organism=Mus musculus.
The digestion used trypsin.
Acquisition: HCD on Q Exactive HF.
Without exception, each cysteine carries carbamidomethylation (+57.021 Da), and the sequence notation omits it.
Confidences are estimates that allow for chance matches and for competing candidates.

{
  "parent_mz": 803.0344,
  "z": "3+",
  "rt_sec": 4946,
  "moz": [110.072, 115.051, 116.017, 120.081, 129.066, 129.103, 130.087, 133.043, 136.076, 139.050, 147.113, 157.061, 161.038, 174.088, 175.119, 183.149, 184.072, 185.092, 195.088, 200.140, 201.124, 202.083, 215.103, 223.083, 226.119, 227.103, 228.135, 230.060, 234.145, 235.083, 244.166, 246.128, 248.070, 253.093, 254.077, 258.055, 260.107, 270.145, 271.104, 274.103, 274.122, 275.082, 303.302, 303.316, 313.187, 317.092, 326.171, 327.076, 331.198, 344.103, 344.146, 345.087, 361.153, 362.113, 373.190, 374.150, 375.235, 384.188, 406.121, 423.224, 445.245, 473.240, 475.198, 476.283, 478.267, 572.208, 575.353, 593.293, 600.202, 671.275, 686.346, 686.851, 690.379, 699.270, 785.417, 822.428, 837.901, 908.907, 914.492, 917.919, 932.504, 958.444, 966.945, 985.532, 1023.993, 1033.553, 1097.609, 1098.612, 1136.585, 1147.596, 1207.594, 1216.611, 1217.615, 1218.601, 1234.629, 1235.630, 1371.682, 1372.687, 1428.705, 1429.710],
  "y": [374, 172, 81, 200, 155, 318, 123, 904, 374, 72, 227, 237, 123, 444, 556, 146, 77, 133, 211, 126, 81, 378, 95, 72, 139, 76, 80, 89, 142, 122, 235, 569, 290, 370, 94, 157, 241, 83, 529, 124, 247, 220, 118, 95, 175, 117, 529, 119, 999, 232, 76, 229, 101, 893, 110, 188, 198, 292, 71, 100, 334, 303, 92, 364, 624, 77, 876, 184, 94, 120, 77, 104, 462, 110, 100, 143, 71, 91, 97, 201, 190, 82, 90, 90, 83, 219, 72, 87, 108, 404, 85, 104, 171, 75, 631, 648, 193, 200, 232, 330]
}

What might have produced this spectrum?
NSCIVCNMGHSNTEIDVTSLR - 0.99

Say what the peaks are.
y1 (175.119), y3 (375.235), y4 (476.283), y5 (575.353), y6 (690.379), y8 (932.504), y9 (1033.553), y10 (1147.596), y11 (1234.629), y12 (1371.682), y12++ (686.346), y13 (1428.705), y17++ (966.945), b2 (202.083), b3 (362.113), b4 (475.198), y8-H2O (914.492), y11-H2O (1216.611), y16-NH3++ (908.907), y17-NH3++ (958.444), b2-H2O (184.072), b3-H2O (344.103), b3-NH3 (345.087), a2 (174.088), int. SCI (361.153), int. CIV (373.190), int. VCN (374.150), int. CNM (406.121), imm. H (110.072), imm. C(cam) (133.043), y12++ M+1 (686.851), y11 M+1 (1235.630), y12 M+1 (1372.687), y13 M+1 (1429.710)

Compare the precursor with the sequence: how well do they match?
Error +3.6 ppm vs. calculated m/z 803.0315.

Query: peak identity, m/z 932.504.
m/z 932.504 is identified as y8, representing the last 8 residues (EIDVTSLR), charge 1+.

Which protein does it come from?
S-adenosylhomocysteine hydrolase-like protein 1 (Ahcyl1, Q80SW1), residues 390 to 410.

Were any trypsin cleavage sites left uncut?
No site was missed.